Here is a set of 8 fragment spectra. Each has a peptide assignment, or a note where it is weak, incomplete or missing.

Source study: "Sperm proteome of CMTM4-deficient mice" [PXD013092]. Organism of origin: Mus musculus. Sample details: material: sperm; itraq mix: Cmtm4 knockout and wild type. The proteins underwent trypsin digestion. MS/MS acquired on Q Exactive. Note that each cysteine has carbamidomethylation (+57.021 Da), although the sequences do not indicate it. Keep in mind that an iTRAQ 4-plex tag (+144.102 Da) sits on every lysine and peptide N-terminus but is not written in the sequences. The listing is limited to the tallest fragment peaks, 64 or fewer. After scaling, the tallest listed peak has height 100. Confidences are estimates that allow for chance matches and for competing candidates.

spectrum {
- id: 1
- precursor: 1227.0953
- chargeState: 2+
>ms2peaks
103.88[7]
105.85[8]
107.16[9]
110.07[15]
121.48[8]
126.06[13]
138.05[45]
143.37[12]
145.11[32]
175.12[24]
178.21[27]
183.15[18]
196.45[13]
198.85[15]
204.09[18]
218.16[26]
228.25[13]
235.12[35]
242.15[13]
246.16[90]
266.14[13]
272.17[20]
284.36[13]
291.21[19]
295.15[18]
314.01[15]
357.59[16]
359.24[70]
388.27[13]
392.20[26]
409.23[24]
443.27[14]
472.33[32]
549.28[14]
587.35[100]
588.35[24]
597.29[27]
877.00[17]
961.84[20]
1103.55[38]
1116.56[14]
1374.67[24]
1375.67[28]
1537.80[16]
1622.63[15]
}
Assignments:
m/z 175.12: y1
m/z 409.23: y3
m/z 597.29: y5
m/z 1103.55: y9
m/z 1374.67: y12
m/z 246.16: b1
m/z 359.24: b2
m/z 472.33: b3
m/z 587.35: b4
m/z 295.15: y2-NH3
m/z 392.20: y3-NH3
m/z 218.16: a1
m/z 235.12: internal PH
m/z 110.07: H immonium
m/z 145.11: intact tag
m/z 1375.67: y12 13C
Ranked matches: {"TIIDMSSAN(deam)GVDYVIMGMPHR as its M+1 isotope": "85%"}
Formula: C102[13C]3H170N27[15N]O33S3 | From protein: 2-oxoglutarate dehydrogenase complex component E1 (Ogdh, Q60597)

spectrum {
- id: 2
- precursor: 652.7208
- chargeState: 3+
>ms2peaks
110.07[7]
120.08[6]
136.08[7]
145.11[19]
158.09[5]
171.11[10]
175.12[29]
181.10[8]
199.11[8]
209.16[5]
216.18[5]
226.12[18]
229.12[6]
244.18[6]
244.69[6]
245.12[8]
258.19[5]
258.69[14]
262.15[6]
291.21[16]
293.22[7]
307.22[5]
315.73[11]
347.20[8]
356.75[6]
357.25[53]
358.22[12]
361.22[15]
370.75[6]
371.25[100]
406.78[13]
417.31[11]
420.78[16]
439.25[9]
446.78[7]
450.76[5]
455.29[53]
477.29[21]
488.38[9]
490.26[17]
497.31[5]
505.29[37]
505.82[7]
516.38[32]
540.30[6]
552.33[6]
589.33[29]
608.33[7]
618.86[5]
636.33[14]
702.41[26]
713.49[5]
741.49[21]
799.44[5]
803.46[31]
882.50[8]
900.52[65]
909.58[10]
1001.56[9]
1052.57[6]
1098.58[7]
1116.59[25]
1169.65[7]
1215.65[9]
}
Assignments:
m/z 175.12: y1
m/z 262.15: y2
m/z 361.22: y3
m/z 490.26: y4
m/z 589.33: y5
m/z 702.41: y6
m/z 803.46: y7
m/z 900.52: y8
m/z 450.76: y8++
m/z 1001.56: y9
m/z 1116.59: y10
m/z 1215.65: y11
m/z 608.33: y11++
m/z 417.31: b1
m/z 209.16: b1++
m/z 516.38: b2
m/z 258.69: b2++
m/z 307.22: b3++
m/z 741.49: b4
m/z 371.25: b4++
m/z 420.78: b5++
m/z 158.09: y1-NH3
m/z 245.12: y2-NH3
m/z 882.50: y8-H2O
m/z 1098.58: y10-H2O
m/z 618.86: b9-H2O++
m/z 488.38: a2
m/z 713.49: a4
m/z 171.11: internal TP-CO
m/z 181.10: internal TP-H2O
m/z 199.11: internal TP
m/z 226.12: internal PQ
m/z 229.12: internal VE
m/z 540.30: internal PTLVE
m/z 145.11: intact tag
Ranked matches: {"KVPQVS(fo)TPTLVEVSR": "80%", "KVPQVST(fo)PTLVEVSR": "10%"}
These differ only in where the modification sits.

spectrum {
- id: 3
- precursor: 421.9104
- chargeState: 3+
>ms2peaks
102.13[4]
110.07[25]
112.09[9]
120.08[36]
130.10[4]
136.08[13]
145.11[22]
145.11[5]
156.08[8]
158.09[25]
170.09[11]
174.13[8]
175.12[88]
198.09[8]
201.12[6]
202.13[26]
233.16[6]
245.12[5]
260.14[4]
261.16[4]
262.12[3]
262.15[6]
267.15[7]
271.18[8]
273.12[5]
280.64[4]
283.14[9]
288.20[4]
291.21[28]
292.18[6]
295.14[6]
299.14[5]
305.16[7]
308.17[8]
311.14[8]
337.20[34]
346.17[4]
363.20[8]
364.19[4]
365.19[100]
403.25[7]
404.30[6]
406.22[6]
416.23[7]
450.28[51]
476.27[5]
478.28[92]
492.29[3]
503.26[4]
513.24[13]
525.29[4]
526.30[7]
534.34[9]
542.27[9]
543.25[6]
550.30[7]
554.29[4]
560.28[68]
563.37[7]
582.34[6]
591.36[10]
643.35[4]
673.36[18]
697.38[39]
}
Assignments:
m/z 175.12: y1
m/z 262.15: y2
m/z 363.20: y3
m/z 503.26: y5
m/z 560.28: y6
m/z 280.64: y6++
m/z 673.36: y7
m/z 202.13: b1
m/z 365.19: b2
m/z 478.28: b3
m/z 591.36: b4
m/z 158.09: y1-NH3
m/z 245.12: y2-NH3
m/z 346.17: y3-NH3
m/z 416.23: y4-H2O
m/z 542.27: y6-H2O
m/z 543.25: y6-NH3
m/z 174.13: a1
m/z 337.20: a2
m/z 450.28: a3
m/z 563.37: a4
m/z 198.09: internal GS(-h2o)A
m/z 299.14: internal GS(-h2o)AT
m/z 112.09: R-NH3 immonium
m/z 136.08: Y immonium
m/z 145.11: intact tag
Ranked matches: {"GYLLIGS(-h2o)ATSR": "80%"}

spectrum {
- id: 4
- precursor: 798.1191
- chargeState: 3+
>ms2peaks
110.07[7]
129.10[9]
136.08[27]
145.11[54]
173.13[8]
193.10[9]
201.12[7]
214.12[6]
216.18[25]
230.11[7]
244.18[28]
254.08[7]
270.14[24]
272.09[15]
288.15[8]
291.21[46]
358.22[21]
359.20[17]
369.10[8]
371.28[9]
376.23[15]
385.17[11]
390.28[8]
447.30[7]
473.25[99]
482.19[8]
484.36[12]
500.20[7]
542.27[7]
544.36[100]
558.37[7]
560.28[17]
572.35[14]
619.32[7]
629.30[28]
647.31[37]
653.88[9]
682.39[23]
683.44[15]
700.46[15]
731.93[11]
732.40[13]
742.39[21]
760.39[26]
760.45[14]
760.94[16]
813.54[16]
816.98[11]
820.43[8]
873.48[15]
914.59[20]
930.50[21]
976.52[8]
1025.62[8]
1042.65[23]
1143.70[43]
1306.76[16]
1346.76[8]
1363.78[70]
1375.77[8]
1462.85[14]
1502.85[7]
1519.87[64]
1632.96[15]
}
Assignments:
m/z 291.21: y1
m/z 390.28: y2
m/z 447.30: y3
m/z 544.36: y4
m/z 700.46: y5
m/z 813.54: y6
m/z 914.59: y7
m/z 1042.65: y8
m/z 1143.70: y9
m/z 572.35: y9++
m/z 1306.76: y10
m/z 653.88: y10++
m/z 1363.78: y11
m/z 682.39: y11++
m/z 1462.85: y12
m/z 731.93: y12++
m/z 1519.87: y13
m/z 1632.96: y14
m/z 816.98: y14++
m/z 244.18: b1
m/z 358.22: b2
m/z 473.25: b3
m/z 560.28: b4
m/z 647.31: b5
m/z 760.39: b6
m/z 873.48: b7
m/z 930.50: b8
m/z 683.44: y5-NH3
m/z 1025.62: y8-NH3
m/z 1346.76: y11-NH3
m/z 1502.85: y13-NH3
m/z 542.27: b4-H2O
m/z 629.30: b5-H2O
m/z 742.39: b6-H2O
m/z 216.18: a1
m/z 619.32: a5
m/z 732.40: a6
m/z 173.13: internal SL-CO
m/z 201.12: internal SL
m/z 214.12: internal GVG
m/z 230.11: internal TQ
m/z 270.14: internal SSL-H2O
m/z 288.15: internal SSL
m/z 136.08: Y immonium
m/z 145.11: intact tag
Ranked matches: {"VNN(deam)SSLIGVGYTQTLRPGVK": "60%", "VN(deam)NSSLIGVGYTQTLRPGVK": "35%"}
These differ only in where the modification sits.
From protein: Non-selective voltage-gated ion channel VDAC2 (Vdac2, Q60930)

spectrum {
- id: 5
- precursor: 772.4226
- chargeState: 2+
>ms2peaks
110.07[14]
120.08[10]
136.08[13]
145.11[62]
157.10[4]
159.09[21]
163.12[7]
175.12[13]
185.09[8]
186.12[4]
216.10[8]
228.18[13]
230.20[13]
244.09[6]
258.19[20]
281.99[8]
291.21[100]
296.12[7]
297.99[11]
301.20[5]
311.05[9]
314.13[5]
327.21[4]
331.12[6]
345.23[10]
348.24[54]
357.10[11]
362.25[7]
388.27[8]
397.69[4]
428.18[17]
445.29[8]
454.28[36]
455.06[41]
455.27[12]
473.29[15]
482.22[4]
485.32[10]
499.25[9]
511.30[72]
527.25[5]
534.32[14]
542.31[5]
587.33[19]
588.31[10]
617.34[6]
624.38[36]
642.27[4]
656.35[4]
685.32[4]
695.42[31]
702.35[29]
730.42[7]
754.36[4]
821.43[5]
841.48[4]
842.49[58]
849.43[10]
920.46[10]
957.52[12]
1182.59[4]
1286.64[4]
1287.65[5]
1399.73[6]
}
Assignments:
m/z 291.21: y1
m/z 454.28: y2
m/z 511.30: y3
m/z 624.38: y4
m/z 695.42: y5
m/z 842.49: y6
m/z 957.52: y7
m/z 1286.64: y10
m/z 258.19: b1
m/z 345.23: b2
m/z 473.29: b3
m/z 587.33: b4
m/z 702.35: b5
m/z 849.43: b6
m/z 920.46: b7
m/z 1182.59: y9-NH3
m/z 327.21: b2-H2O
m/z 455.27: b3-H2O
m/z 685.32: b5-NH3
m/z 230.20: a1
m/z 445.29: a3
m/z 821.43: a6
m/z 216.10: internal SQ
m/z 120.08: F immonium
m/z 136.08: Y immonium
m/z 145.11: intact tag
m/z 1287.65: y10 13C
Ranked matches: {"LSQNN(deam)FALGYK": "98%"}
Formula: C65[13C]6H110N16[15N]2O20 | From protein: Non-selective voltage-gated ion channel VDAC3 (Vdac3, Q60931)

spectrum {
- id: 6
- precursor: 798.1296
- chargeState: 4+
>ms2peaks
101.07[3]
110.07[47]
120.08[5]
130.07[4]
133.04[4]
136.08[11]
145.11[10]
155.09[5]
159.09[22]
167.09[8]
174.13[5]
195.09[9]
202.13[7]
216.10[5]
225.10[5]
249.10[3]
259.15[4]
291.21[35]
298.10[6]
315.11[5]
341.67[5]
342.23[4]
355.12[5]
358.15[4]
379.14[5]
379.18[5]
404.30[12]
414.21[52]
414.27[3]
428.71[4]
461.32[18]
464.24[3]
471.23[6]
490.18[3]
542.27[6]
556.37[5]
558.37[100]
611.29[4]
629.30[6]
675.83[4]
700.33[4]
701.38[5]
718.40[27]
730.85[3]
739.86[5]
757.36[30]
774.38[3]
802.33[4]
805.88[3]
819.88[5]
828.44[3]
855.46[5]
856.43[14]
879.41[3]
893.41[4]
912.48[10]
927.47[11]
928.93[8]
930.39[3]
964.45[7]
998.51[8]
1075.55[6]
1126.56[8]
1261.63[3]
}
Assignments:
m/z 291.21: y1
m/z 404.30: y2
m/z 461.32: y3
m/z 558.37: y4
m/z 718.40: y5
m/z 855.46: y6
m/z 912.48: y7
m/z 1075.55: y8
m/z 1261.63: y9
m/z 202.13: b1
m/z 414.21: b3
m/z 471.23: b4
m/z 542.27: b5
m/z 629.30: b6
m/z 700.33: b7
m/z 757.36: b8
m/z 856.43: b9
m/z 927.47: b10
m/z 998.51: b11
m/z 1126.56: b12
m/z 675.83: b14++
m/z 739.86: b15++
m/z 819.88: b16++
m/z 893.41: b17++
m/z 928.93: b18++
m/z 964.45: b19++
m/z 701.38: y5-NH3
m/z 611.29: b6-H2O
m/z 730.85: b15-H2O++
m/z 174.13: a1
m/z 828.44: a9
m/z 167.09: internal GH-CO
m/z 195.09: internal GH
m/z 216.10: internal SQ
m/z 225.10: internal HS
m/z 298.10: internal HC
m/z 315.11: internal CPG
m/z 355.12: internal GHC
m/z 358.15: internal YGH
m/z 379.14: internal CFA
m/z 101.07: Q immonium
m/z 110.07: H immonium
m/z 120.08: F immonium
m/z 133.04: C(cam) immonium
m/z 136.08: Y immonium
m/z 159.09: W immonium
m/z 145.11: intact tag
Ranked matches: {"GPN(deam)GASAGVAAQHSQCFAAWYGHCPGLK as its M+1 isotope": "90%"}
Formula: C134[13C]6H206N40[15N]2O40S2 | From protein: Pyruvate dehydrogenase E1 component subunit beta, mitochondrial (Pdhb, Q9D051)

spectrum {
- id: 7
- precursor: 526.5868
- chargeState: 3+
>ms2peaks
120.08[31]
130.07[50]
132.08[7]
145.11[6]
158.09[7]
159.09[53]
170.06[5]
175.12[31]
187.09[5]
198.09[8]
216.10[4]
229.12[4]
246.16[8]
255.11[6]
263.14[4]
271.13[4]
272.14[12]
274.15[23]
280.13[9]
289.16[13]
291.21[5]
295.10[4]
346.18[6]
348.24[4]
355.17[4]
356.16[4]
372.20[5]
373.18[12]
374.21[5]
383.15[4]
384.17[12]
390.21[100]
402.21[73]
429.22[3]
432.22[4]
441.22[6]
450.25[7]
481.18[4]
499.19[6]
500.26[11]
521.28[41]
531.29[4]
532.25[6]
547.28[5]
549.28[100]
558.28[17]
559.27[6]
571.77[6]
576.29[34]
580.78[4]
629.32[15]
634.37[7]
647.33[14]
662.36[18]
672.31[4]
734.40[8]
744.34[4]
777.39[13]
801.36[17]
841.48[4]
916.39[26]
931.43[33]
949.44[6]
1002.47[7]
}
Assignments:
m/z 175.12: y1
m/z 289.16: y2
m/z 390.21: y3
m/z 576.29: y4
m/z 647.33: y5
m/z 744.34: y6
m/z 801.36: y7
m/z 916.39: y8
m/z 274.15: b1
m/z 402.21: b2
m/z 549.28: b3
m/z 662.36: b4
m/z 777.39: b5
m/z 931.43: b7
m/z 1002.47: b8
m/z 158.09: y1-NH3
m/z 272.14: y2-NH3
m/z 372.20: y3-H2O
m/z 373.18: y3-NH3
m/z 558.28: y4-H2O
m/z 559.27: y4-NH3
m/z 280.13: y4-NH3++
m/z 629.32: y5-H2O
m/z 532.25: b3-NH3
m/z 246.16: a1
m/z 374.21: a2
m/z 521.28: a3
m/z 634.37: a4
m/z 198.09: internal TN-H2O
m/z 216.10: internal TN
m/z 229.12: internal LD
m/z 383.15: internal LDGD(-h2o)
m/z 120.08: F immonium
m/z 159.09: W immonium
m/z 145.11: intact tag
Ranked matches: {"EQFLDGD(-h2o)AWTNR": "85%"}
Formula: C67[13C]3H100N19[15N]O22 | From protein: Calreticulin (Calr, P14211)

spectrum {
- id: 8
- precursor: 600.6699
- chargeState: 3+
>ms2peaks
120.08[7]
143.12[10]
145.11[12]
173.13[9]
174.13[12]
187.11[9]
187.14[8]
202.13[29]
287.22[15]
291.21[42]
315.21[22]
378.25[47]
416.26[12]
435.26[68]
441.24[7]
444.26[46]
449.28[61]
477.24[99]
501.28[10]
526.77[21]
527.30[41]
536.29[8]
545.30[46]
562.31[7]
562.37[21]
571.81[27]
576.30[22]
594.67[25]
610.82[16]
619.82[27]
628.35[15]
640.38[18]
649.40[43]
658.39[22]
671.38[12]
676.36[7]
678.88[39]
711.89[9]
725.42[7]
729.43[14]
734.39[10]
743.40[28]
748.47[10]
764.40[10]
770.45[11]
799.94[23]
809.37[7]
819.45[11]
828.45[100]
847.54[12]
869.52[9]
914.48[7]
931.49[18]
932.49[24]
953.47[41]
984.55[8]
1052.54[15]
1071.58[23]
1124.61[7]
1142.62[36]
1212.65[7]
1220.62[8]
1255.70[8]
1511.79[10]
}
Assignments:
m/z 291.21: y1
m/z 378.25: y2
m/z 449.28: y3
m/z 562.37: y4
m/z 649.40: y5
m/z 748.47: y6
m/z 847.54: y7
m/z 984.55: y8
m/z 1071.58: y9
m/z 536.29: y9++
m/z 1142.62: y10
m/z 571.81: y10++
m/z 1255.70: y11
m/z 628.35: y11++
m/z 678.88: y12++
m/z 743.40: y13++
m/z 799.94: y14++
m/z 202.13: b1
m/z 315.21: b2
m/z 444.26: b3
m/z 545.30: b4
m/z 658.39: b5
m/z 729.43: b6
m/z 953.47: b8
m/z 1052.54: b9
m/z 1124.61: y10-H2O
m/z 734.39: y13-H2O++
m/z 527.30: b4-H2O
m/z 640.38: b5-H2O
m/z 1220.62: b11-H2O
m/z 174.13: a1
m/z 287.22: a2
m/z 416.26: a3
m/z 594.67: precursor-H2O+++
m/z 187.11: internal VS
m/z 145.11: intact tag
Ranked matches: {"GLETIASDVVSLASK + a sodium ion in place of a proton (+21.982 Da) (site open)": "90%"}
From protein: Dihydrolipoyllysine-residue acetyltransferase component of pyruvate dehydrogenase complex, mitochondrial (Dlat, Q8BMF4)